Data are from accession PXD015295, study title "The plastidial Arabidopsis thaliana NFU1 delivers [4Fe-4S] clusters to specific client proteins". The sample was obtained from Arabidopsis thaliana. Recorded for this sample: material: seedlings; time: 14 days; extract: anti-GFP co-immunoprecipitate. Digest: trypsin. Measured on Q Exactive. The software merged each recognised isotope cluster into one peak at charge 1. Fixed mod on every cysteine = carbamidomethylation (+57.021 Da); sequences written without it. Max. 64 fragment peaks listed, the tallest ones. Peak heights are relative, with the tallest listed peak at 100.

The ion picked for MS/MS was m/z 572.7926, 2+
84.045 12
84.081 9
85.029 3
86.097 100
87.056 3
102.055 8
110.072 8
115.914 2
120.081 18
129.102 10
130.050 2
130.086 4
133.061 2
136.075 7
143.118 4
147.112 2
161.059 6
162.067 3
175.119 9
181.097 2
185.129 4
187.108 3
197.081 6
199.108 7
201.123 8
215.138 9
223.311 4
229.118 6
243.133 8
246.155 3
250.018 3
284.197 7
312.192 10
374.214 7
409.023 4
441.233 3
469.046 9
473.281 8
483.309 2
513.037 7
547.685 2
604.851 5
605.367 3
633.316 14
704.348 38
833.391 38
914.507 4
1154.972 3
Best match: [Formyl]-VALEACVQAR (confidence 85%); or something else (confidence 15%)
Formula: C47H81N15O16S
Share of listed intensity explained: 65%
Cleavages seen: 8 of 9
Organism: Arabidopsis thaliana
Stretches of unproven order: V1-A2
Fragment assignments: 86.097 immonium L/I, 704.348 y6, 833.391 y7, 633.316 y5, 84.045 immonium E-H2O, 312.192 b3, 215.138 internal LE-CO, 175.119 y1, 243.133 internal LE, 102.055 immonium E, 473.281 y4, 374.214 y3, 199.108 b2, 284.197 a3, 185.129 internal AL, 441.233 b4, 246.155 y2, 181.097 b2-H2O